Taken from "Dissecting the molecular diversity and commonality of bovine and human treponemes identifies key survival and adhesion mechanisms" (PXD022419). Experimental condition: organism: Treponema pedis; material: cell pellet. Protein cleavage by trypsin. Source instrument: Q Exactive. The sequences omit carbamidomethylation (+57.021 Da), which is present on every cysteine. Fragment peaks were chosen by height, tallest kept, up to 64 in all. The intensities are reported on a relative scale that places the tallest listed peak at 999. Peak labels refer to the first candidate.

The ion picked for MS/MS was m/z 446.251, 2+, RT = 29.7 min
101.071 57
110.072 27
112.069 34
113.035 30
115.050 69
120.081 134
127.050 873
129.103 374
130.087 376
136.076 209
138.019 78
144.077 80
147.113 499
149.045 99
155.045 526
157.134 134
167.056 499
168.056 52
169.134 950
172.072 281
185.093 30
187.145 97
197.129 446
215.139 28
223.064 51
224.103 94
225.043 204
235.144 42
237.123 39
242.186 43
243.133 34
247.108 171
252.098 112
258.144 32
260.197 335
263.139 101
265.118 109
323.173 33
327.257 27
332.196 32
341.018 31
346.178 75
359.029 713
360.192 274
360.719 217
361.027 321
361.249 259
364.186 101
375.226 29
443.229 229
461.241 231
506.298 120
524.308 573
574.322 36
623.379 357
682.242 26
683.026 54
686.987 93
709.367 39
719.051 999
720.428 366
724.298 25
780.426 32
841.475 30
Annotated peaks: 147.11 y(1) | 260.20 y(2) | 361.25 y(3) | 524.31 y(4) | 623.38 y(5) | 720.43 y(6) | 360.72 y(6)++ | 172.07 b(2) | 129.10 y(1)-H2O | 130.09 y(1)-NH3 | 242.19 y(2)-H2O | 506.30 y(4)-H2O | 155.05 b(2)-NH3 | 252.10 b(3)-NH3 | 144.08 a(2) | 346.18 internal VYT-H2O | 360.19 internal PVY | 364.19 internal VYT | 461.24 internal PVYT | 574.32 internal PVYTL | 136.08 imm(Y)
Top candidate: GNPVYTLK, 99%
Backbone bonds with an ion: 6 of 7
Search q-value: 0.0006
Stretches of unproven order: G1-N2